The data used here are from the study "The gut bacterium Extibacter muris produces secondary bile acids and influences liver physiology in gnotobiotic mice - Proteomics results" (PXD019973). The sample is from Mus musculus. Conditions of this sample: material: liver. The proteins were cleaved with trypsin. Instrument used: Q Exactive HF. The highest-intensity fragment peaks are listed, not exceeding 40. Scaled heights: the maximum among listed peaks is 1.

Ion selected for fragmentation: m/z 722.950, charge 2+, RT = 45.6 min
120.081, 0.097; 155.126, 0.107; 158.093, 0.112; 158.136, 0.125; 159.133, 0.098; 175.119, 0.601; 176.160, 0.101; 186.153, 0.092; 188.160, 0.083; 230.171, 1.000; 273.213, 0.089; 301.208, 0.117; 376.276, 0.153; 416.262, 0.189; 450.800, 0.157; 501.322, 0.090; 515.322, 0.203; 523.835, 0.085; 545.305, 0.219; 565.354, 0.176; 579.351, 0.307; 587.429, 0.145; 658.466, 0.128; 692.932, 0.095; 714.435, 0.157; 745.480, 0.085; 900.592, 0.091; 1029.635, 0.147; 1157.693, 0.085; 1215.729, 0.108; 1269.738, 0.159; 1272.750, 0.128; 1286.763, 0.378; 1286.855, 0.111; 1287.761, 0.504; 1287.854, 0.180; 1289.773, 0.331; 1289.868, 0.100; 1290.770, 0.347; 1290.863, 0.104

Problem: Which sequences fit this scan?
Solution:
1. [TMT6plex]-AK[TMT6plex]LEEQLR, 98%

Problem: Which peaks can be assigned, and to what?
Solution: 230.17: cleaved tag, 175.12: y1, 579.35: b6 2+, 545.31: y4, 515.32: b5 2+, 416.26: y3, 450.80: b4 2+, 714.44: precursor-NH3 2+, 1029.64: b5, 658.47: b2, 301.21: b1, 158.09: y1-NH3, 900.59: b4, 273.21: a1, 1157.69: b6

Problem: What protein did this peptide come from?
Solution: GrpE protein homolog 1, mitochondrial (Grpel1, Q99LP6), residues 65 to 72.

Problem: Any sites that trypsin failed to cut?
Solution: The number of missed sites is 1: after K2.